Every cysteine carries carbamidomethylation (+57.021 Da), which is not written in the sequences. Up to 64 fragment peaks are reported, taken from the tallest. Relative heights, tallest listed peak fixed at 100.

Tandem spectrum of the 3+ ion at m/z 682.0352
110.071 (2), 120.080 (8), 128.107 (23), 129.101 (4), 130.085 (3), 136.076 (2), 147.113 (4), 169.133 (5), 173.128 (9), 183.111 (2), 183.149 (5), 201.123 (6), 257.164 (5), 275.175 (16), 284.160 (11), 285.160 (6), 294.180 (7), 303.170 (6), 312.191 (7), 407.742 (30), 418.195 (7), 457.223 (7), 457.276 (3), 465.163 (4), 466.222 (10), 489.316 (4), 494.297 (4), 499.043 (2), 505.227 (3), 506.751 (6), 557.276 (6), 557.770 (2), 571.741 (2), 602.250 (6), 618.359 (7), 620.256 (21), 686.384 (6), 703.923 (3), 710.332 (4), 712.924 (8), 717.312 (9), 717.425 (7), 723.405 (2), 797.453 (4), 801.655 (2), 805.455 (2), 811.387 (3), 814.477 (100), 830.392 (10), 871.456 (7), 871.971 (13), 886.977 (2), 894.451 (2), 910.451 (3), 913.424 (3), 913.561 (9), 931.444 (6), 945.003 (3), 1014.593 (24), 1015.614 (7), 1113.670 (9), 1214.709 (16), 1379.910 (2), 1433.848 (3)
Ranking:
#1 (ac)-LFDSDPITVTVPVEVSRK, 0.99
Calculated monoisotopic mass: 2043.0888 Da; Precursor error: -2.5 ppm; Explained intensity: 74%; Backbone bonds with an ion: 15 of 17; Taxon: Homo sapiens; Precursor neutral mass: 2043.084 Da; Order not shown by the fragments: V15-R17
Fragment ions: 120.080 is immonium F, 128.107 is a1, 129.101 is y1-H2O, 130.085 is y1-NH3, 147.113 is y1, 173.128 is int TV-CO, 183.111 is int TV-H2O, 201.123 is int TV, 275.175 is a2, 285.160 is b2-H2O, 294.180 is int PIT-H2O, 303.170 is b2, 312.191 is int PIT, 407.742 is y7 2+, 418.195 is b3, 457.276 is y8 2+, 465.163 is int FDSD, 489.316 is y4, 505.227 is b4, 602.250 is b5-H2O, 618.359 is y5, 620.256 is b5, 703.923 is y13-H2O 2+, 712.924 is y13 2+, 717.312 is b6, 717.425 is y6, 797.453 is y7-NH3, 814.477 is y7, 830.392 is b7, 913.424 is b8-H2O, 931.444 is b8, 945.003 is y17 2+, 1014.593 is y9, 1113.670 is y10, 1214.709 is y11

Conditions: The sample under study is from Homo sapiens. Digestion protease: trypsin. Ions fragmented via HCD.